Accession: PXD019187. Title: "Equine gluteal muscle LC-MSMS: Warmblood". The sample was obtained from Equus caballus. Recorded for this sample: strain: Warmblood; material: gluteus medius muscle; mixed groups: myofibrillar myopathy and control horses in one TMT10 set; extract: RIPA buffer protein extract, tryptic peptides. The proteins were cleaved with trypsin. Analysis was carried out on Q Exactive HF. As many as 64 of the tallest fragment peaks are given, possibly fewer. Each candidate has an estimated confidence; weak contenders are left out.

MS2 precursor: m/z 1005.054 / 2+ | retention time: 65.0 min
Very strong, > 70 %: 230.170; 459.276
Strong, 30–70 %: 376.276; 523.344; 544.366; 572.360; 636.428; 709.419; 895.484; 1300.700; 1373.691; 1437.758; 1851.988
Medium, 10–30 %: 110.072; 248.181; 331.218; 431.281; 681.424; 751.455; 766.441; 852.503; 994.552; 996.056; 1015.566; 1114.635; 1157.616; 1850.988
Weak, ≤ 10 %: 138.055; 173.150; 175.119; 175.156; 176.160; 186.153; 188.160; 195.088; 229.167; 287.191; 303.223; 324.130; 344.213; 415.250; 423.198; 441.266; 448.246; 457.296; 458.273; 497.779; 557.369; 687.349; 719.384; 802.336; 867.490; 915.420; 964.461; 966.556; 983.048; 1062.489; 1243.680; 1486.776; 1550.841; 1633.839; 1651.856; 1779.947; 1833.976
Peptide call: (tmt)-TQIHGEVYTDLFK(tmt)
Probability correct: 99%
Alternative assignments: nothing close
Modifications: a TMT 6/10/11-plex tag on the N-terminus and a TMT 6/10/11-plex tag on K13
Formula: C87[13C]8H147N19[15N]2O26
Intensity explained: 84%
Bond coverage: 12 of 12
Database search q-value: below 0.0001
Measured neutral mass: 2008.093 Da
Residues whose order the peaks leave open: none
Assigned peaks: 230.170 = whole tag | 459.276 = b2 | 572.360 = b3 | 636.428 = y3 | 376.276 = y1 | 1300.700 = y9 | 709.419 = b4 | 1437.758 = y10 | 544.366 = a3 | 1373.691 = b10 | 895.484 = b6 | 523.344 = y2 | 331.218 = b1 | 1015.566 = y6 | 994.552 = b7 | 110.072 = imm. H | 852.503 = y5 | 751.455 = y4 | 681.424 = a4 | 1114.635 = y7 | 766.441 = b5 | 431.281 = a2 | 1157.616 = b8 | 996.056 = parent-H2O 2+ | 1243.680 = y8 | 867.490 = a6 | 687.349 = b10 2+ | 1550.841 = y11 | 303.223 = a1 | 1486.776 = b11 | 441.266 = b2-H2O | 448.246 = b6 2+ | 966.556 = a7 | 1633.839 = b12 | 497.779 = b7 2+ | 423.198 = internal HGEV | 324.130 = internal HGE | 719.384 = y10 2+ | 195.088 = internal HG